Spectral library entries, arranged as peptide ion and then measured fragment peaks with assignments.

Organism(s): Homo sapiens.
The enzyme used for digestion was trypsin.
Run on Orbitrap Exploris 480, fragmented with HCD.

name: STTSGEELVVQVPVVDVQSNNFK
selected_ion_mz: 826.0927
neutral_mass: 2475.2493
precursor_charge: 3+
x: [120.081,129.102,136.076,147.113,159.113,161.093,169.134,171.077,173.129,175.119,187.108,189.087,197.129,200.140,201.124,213.087,228.134,228.484,270.145,272.124,288.157,296.197,327.205,369.215,411.224,440.213,458.225,510.293,522.265,601.335,609.298,615.300,623.826,650.401,692.272,716.348,720.333,737.358,769.330,787.344,805.358,836.428,868.408,876.494,886.421,904.427,951.453,989.580,1003.496,1050.523,1131.564,1149.586,1201.659,1202.659,1229.620,1230.618,1246.644,1315.701,1316.704,1345.714,1386.743,1387.740,1499.820,1500.823]
I: [14,12,11,7,12,8,46,8,79,9,11,11,41,8,43,12,31,8,38,8,18,11,9,24,20,7,10,7,8,7,22,7,19,7,9,9,9,20,13,13,19,19,15,45,16,26,37,16,11,44,8,13,47,53,10,12,100,16,21,7,22,29,10,16]
annotation: ["immonium F","y1-H2O",null,"y1",null,"a2",null,"b2-H2O",null,null,null,"b2",null,null,null,null,null,null,null,"b3-H2O",null,"int VPV","int VVQ",null,"int PVVD",null,null,"int PVVDV","y4",null,"y5",null,"y11²⁺",null,"b7",null,"y6-NH3","y6",null,"b8-H2O","b8","y7",null,null,"b9-H2O","b9","y8",null,"b10","y9",null,"y10",null,null,"y11-NH3","b12","y11",null,null,"y12",null,null,null,null]
Match confidence: 0.99

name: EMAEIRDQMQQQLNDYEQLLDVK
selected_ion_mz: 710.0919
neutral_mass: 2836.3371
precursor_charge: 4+
x: [120.081,129.066,129.102,130.087,133.086,136.076,147.113,159.092,167.082,175.119,177.113,185.092,185.166,199.182,201.088,214.155,215.084,228.135,228.470,230.077,233.095,240.099,246.182,251.103,257.125,261.092,314.117,361.207,428.251,443.155,474.291,489.277,560.318,587.377,593.294,595.280,645.322,680.806,688.373,715.434,743.356,778.140,778.400,778.909,787.444,794.895,826.459,832.395,844.477,845.451,955.440,972.465,979.467,1007.530,1072.572,1086.485,1087.467,1122.557,1158.596,1214.550,1215.520,1232.549,1236.604,1488.642]
I: [39,19,24,12,59,69,32,14,19,15,24,12,11,15,18,12,9,13,100,9,19,22,34,12,18,10,16,20,25,14,18,25,31,14,9,9,9,17,39,13,8,9,9,13,28,10,8,12,20,11,21,9,10,13,9,17,10,15,9,13,10,15,19,8]
annotation: [null,null,"y1-H2O","y1-NH3",null,"immonium Y","y1",null,null,null,null,null,null,null,null,null,null,null,null,null,"a2",null,"y2",null,null,"b2","b3-H2O","y3",null,"b4-H2O","y4",null,null,"y5",null,null,null,"b11²⁺",null,"y6",null,null,null,null,null,"y13-NH3²⁺","y7-H2O",null,"y7",null,"b8-H2O",null,null,"y8",null,"b9-H2O","b9-NH3","y9",null,"b10-H2O","b10-NH3","b10","y10","b12"]
Match confidence: 0.99

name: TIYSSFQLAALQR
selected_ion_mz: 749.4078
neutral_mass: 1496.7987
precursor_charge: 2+
x: [120.081,122.081,129.065,129.102,130.086,136.076,143.118,147.113,157.133,158.093,159.091,171.113,173.128,175.119,183.113,183.149,185.165,187.144,201.123,207.113,213.087,215.139,223.108,226.119,228.133,228.469,233.092,235.108,235.144,242.150,251.103,262.150,276.135,288.203,303.177,320.124,334.177,378.201,399.235,416.263,462.234,487.299,558.334,617.860,622.337,630.851,671.418,675.374,731.405,732.407,782.448,799.477,845.439,932.473,946.548,980.517,984.545,1016.542,1033.577,1045.546,1120.607,1260.681,1265.672,1283.671]
I: [15,5,3,19,4,55,6,6,4,4,8,3,3,30,3,3,4,100,4,4,4,36,5,4,6,16,4,7,5,4,5,3,3,3,7,5,4,3,5,8,5,13,24,4,3,3,24,3,3,7,5,26,3,4,21,4,7,6,28,3,40,3,3,55]
annotation: ["immonium F",null,null,null,null,"immonium Y",null,null,null,"y1-NH3",null,null,null,"y1",null,null,null,"a2",null,"int SF-CO",null,"b2","int YS-CO",null,null,null,"int YS-H2O","int SF",null,"int QL","int YS",null,"int FQ",null,"y2",null,null,"b3","y3-NH3","y3",null,"y4","y5",null,null,null,"y6",null,null,null,"y7-NH3","y7",null,null,"y8",null,null,"y9-NH3","y9",null,"y10",null,"y11-H2O","y11"]
Match confidence: 0.99

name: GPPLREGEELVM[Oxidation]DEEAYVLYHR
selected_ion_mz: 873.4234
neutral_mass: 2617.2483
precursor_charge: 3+
x: [120.081,127.087,129.102,136.076,155.082,157.134,171.113,175.119,185.129,200.140,215.139,228.470,231.095,241.082,243.134,259.093,274.188,312.177,314.171,316.115,381.139,399.149,403.231,427.231,443.215,446.261,475.240,498.268,499.271,512.233,532.272,583.271,588.327,601.283,612.359,643.309,661.315,687.396,696.360,772.360,774.399,827.487,843.412,850.458,885.433,903.442,921.495,965.467,1014.471,1032.485,1050.544,1078.553,1145.570,1177.608,1179.586,1246.618,1285.618,1294.609,1303.638,1377.651,1414.668,1432.680,1543.720,1561.719]
I: [11,9,12,18,6,84,6,29,56,8,6,18,6,9,9,18,14,6,21,8,10,10,8,9,7,7,8,13,15,10,17,13,13,8,6,6,34,11,7,6,32,10,7,14,8,53,13,12,10,100,13,13,65,10,7,31,13,10,77,7,12,47,16,34]
annotation: [null,"a2",null,"immonium Y","b2",null,null,"y1",null,null,null,null,null,null,null,null,null,"y2",null,null,null,null,null,null,null,null,"y3",null,null,null,null,null,"y4",null,null,null,null,"y5",null,null,null,null,null,"y6",null,null,"y7","b9",null,null,"y8","b10",null,null,"y9",null,null,"y10",null,"y11-CH4SO",null,null,null,null]
Match confidence: 0.99